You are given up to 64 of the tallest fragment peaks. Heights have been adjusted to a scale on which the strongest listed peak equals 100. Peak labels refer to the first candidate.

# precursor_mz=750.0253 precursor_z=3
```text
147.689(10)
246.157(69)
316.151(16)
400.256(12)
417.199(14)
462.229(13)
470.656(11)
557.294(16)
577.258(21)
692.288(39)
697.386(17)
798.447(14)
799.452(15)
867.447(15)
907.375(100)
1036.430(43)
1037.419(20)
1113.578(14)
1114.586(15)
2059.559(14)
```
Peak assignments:
y2 246.157
SLD internal 316.151
b4 400.256
TSLD internal 417.199
y4 462.229
b11++ 557.294
y5 577.258
y6 692.288
b7 697.386
b8 798.447
b9-H2O 867.447
y8 907.375
y9 1036.430
b11 1113.578
b11 13C 1114.586
Peptide: ASLKEPATSLDVESQDDTDAR (firm)
Modifications: none; Calculated mass: 2247.0503 Da; Share of listed intensity explained: 85%; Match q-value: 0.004; Precursor neutral mass: 2247.054 Da; Peptide ends: one end was not made by the enzyme; Residues the ladder does not order: A1-K4, E5-A7, S9-D11, S14-Q15, T18-D19, A20-R21

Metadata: Virions purified by sucrose gradient, lysed in 0.5% SDS at 65°C, TCA precipitated, reduced with DTT, alkylated with iodoacetamide, trypsin digested; nanoLC-MS/MS on EASY-nLC 1200 with Q Exactive Plus, Mascot search. Experimental condition: organism: Medusavirus; material: purified virus particles; extract: whole virion proteins, tryptic digest; genome: AP018495. Enzymatic digestion was performed using trypsin. Instrument | Q Exactive Plus.